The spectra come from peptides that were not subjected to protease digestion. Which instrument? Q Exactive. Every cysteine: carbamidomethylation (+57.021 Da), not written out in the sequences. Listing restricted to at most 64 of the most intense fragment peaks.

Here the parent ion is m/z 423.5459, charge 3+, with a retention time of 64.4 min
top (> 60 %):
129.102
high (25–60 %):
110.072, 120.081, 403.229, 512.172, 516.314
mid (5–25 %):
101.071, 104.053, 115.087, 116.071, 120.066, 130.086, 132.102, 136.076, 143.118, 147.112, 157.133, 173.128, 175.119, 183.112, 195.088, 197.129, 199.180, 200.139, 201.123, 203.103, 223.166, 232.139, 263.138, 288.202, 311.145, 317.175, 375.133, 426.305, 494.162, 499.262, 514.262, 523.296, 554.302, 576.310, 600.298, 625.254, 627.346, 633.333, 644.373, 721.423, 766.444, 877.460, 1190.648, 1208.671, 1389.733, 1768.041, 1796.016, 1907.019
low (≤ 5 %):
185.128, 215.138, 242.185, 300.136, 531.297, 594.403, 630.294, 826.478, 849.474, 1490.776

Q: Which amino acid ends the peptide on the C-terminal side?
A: Leucine or isoleucine (L/I).

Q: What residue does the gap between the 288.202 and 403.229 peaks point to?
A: The peaks are 115.027 apart, matching aspartate (D) with residue mass 115.027.

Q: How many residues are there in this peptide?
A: The peptide has 11 residues.

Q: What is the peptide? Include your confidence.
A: HGDSDLQLDRI (prob. 0.99)

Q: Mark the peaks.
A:
immonium Q	101.071
immonium H	110.072
y1	132.102
b2	195.088
y2	288.202
y3	403.229
b5-H2O	494.162
b5	512.172
y4	516.314
b6	625.254
y5-NH3	627.346
y5	644.373

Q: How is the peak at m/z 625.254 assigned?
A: The ion at m/z 625.254 is b6, corresponding to the first 6 residues (HGDSDL), charge 1+.